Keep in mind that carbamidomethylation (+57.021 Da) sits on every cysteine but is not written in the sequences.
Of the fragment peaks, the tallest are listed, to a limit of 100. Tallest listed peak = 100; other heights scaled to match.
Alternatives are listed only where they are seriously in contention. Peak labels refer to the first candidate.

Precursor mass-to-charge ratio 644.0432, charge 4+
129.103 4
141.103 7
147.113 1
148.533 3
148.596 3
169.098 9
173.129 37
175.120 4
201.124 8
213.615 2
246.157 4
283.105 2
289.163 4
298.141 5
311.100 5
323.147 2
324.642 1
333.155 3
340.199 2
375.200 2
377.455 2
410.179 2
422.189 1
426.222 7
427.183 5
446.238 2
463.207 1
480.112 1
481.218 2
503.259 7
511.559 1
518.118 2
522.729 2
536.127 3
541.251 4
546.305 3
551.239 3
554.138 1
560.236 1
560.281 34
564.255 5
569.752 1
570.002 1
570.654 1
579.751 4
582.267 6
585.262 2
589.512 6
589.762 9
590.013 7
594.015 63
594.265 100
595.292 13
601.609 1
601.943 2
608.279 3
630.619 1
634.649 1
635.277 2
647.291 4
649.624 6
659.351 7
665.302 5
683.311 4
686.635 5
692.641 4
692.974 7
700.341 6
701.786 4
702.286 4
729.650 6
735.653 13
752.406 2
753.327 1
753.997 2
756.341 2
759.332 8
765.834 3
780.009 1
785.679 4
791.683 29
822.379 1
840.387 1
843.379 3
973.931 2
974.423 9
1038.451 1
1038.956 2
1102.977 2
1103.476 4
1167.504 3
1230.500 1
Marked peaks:
173.129: a2
175.120: y1
201.124: b2
213.615: y4++
289.163: y3
298.141: PAE internal
422.189: y8++
426.222: y4
427.183: PAEE internal
522.729: y11++
541.251: y5
551.239: y12++
569.752: y24++++
570.002: y24++++ iso1
579.751: y13++
594.015: y25++++
594.265: y25++++ iso1
601.609: y19+++
601.943: y19+++ iso1
630.619: y20+++
649.624: y21+++
692.641: y22+++
692.974: y22+++ iso1
701.786: y15++
702.286: y15++ iso1
735.653: y23+++
756.341: y7
759.332: y24+++
765.834: y16++
791.683: y25+++
822.379: b18++
843.379: y8
973.931: y21++
1038.451: y22++
1038.956: y22++ iso1
1102.977: y23++
1103.476: y23++ iso1
Peptide: SLPAEEGSSGKKDEGGGGSSSQDHGGR, almost certain
Modified residues: none | Theoretical neutral mass: 2572.1386 Da | Matched intensity: 61% | Bonds covered: 19 of 26 | Neutral mass: 2572.144 Da | Stretches of unproven order: S1-L2, S9-K11, D13-E14, S21-Q22

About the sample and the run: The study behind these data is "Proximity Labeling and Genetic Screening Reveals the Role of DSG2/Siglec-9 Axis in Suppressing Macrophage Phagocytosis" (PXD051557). This one is from Homo sapiens. Sample details: strain: A375 melanoma cell line; material: cells; extract: streptavidin enrichment of biotinylated proteins. The digesting enzyme was trypsin. Setup: Q Exactive, HCD.